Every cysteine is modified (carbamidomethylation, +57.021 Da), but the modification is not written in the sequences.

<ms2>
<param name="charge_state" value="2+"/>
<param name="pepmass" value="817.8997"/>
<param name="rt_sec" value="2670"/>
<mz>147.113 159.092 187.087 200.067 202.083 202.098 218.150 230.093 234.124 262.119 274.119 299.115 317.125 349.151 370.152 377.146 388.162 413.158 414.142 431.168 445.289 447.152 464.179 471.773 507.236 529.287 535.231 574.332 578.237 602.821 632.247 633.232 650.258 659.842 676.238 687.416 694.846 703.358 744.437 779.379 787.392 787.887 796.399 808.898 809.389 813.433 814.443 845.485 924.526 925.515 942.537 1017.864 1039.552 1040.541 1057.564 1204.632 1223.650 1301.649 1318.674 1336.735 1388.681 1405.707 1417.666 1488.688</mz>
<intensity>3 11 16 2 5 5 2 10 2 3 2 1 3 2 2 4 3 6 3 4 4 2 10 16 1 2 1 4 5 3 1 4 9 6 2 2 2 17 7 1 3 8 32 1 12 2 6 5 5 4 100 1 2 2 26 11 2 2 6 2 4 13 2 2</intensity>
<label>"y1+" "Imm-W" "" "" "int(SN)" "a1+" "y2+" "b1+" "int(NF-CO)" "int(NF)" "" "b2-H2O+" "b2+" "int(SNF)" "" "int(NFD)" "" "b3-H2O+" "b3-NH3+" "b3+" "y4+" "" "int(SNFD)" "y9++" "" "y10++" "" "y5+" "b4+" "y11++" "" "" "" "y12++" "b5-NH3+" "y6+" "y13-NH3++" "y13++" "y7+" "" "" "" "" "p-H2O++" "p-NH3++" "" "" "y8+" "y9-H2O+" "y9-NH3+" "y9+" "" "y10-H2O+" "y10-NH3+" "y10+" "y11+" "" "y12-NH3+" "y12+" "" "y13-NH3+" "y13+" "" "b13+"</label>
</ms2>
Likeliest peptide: (carb)-WSNFDPTGLERAAK, 0.60

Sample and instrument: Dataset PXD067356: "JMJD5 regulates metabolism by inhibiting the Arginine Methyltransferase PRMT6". Organisms in this study: Homo sapiens and Mus musculus. Experimental condition: genotype: JMJD5 catalytically dead mutant. The digest was prepared with trypsin. Mass spectrometer Orbitrap Fusion Lumos, fragmentation HCD.